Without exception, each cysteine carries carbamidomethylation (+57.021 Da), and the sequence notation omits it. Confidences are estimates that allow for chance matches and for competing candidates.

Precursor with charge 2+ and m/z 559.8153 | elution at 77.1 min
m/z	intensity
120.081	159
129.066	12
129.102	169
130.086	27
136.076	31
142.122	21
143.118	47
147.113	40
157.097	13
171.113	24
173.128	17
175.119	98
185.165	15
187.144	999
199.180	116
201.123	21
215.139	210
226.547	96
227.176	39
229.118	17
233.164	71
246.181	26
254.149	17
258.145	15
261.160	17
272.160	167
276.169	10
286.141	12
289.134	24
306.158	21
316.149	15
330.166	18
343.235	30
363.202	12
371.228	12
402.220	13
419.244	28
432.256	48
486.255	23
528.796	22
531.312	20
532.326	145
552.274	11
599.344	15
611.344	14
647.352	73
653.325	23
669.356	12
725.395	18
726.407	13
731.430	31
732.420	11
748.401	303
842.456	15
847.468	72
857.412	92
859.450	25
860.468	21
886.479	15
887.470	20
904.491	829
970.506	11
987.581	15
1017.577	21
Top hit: TLGVTDLIMR [very high, 99%]
Modifications: none | Mass error: -0.4 ppm | Matched intensity: 78% | Bond coverage: 9 of 9
Annotation:
- 129.102: GV-CO internal
- 143.118: LG-CO internal
- 157.097: GV internal
- 171.113: LG internal
- 173.128: VT-CO internal
- 175.119: y1
- 187.144: a2
- 199.180: LI-CO internal
- 201.123: VT internal
- 215.139: b2
- 227.176: LI internal
- 229.118: DL internal
- 254.149: b3-H2O
- 258.145: GVT internal
- 272.160: b3
- 289.134: y2-NH3
- 306.158: y2
- 316.149: VTD internal
- 330.166: TDL internal
- 343.235: a4
- 371.228: b4
- 402.220: y3-NH3
- 419.244: y3
- 532.326: y4
- 647.352: y5
- 748.401: y6
- 847.468: y7
- 886.479: y8-H2O
- 887.470: y8-NH3
- 904.491: y8
- 1017.577: y9

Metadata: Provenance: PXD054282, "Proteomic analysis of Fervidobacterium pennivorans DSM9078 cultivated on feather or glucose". Sample organism: Fervidobacterium pennivorans DSM 9078. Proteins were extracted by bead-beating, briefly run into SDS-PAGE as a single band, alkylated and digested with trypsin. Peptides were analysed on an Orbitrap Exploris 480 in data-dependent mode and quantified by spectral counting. Recorded for this sample: strain: DSM 9078; genome: CP003260. Digestion of the proteins employed trypsin. The instrument in this experiment was Orbitrap Exploris 480.